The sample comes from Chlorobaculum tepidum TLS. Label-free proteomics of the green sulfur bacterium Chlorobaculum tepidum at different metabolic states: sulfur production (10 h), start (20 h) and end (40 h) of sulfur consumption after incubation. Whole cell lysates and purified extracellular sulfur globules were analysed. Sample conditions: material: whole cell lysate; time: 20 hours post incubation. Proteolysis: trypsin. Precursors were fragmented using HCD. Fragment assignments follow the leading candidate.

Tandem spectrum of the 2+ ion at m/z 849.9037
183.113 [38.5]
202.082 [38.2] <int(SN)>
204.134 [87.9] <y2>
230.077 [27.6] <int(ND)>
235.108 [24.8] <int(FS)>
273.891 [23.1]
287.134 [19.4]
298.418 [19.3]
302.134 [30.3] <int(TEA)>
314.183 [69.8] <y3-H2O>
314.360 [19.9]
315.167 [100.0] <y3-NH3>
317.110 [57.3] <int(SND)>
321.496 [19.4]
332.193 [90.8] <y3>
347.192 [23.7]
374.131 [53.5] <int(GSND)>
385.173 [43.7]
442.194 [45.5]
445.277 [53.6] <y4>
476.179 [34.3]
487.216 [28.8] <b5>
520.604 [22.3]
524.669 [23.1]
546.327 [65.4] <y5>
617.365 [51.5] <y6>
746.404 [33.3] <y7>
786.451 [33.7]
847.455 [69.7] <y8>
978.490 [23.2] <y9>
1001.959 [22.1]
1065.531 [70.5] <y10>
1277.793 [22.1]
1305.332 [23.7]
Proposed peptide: IGSNDFSMTEATIQGK (99%)
Modified residues: none
Molecular formula: C71H115N19O27S
Error: -0.1 ppm
Bond coverage: 10 of 15
Source protein: TonB-dependent receptor-related protein (CT0935, Q8KDV9)
Location: 197-212
Protein's organism: Chlorobaculum tepidum